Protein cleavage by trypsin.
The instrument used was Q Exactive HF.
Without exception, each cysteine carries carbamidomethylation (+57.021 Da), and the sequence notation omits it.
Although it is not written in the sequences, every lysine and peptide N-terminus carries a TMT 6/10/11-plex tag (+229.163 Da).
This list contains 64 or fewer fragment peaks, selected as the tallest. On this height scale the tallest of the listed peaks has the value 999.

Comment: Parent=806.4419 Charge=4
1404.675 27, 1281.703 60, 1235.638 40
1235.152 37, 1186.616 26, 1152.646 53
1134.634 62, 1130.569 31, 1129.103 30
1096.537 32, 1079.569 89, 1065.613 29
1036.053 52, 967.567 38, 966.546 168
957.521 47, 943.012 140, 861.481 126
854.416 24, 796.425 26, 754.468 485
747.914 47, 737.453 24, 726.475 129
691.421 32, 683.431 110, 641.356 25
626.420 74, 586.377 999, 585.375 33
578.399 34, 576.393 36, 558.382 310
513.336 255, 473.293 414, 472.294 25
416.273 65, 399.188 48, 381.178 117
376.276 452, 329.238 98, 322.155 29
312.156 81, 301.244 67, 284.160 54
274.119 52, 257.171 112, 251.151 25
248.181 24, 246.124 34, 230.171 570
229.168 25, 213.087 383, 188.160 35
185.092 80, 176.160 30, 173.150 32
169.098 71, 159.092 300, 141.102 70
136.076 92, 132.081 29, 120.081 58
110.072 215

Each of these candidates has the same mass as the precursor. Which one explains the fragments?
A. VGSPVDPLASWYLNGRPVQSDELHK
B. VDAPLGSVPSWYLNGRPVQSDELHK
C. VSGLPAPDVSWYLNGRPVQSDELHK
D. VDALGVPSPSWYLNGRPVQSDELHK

C, that is, VSGLPAPDVSWYLNGRPVQSDELHK. The number of matched b and y ions is 16 for A, 15 for B, 24 for C and 15 for D.

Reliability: 99%
Annotated peaks:
ion	m/z
y1	376.276
y2	513.336
y2++	257.171
y3	626.420
y6	957.521
y9	1281.703
y9++	641.356
y11++	747.914
y13++	861.481
y14++	943.012
y15++	1036.053
y16++	1079.569
y17++	1129.103
y18++	1186.616
y19++	1235.152
b1	329.238
b2	416.273
b3	473.293
b4	586.377
b5	683.431
b6	754.468
b8	966.546
b9	1065.613
b10	1152.646
y4-H2O	737.453
y12-NH3++	796.425
b10-H2O	1134.634
a1	301.244
a4	558.382
a6	726.475
PA-CO internal	141.102
PA internal	169.098
PD-CO internal	185.092
PD internal	213.087
SW-CO internal	246.124
LH internal	251.151
SW internal	274.119
PDV internal	312.156
PAPD internal	381.178
PDVS internal	399.188
imm H	110.072
imm Y	136.076
imm W	159.092
cleaved tag	230.171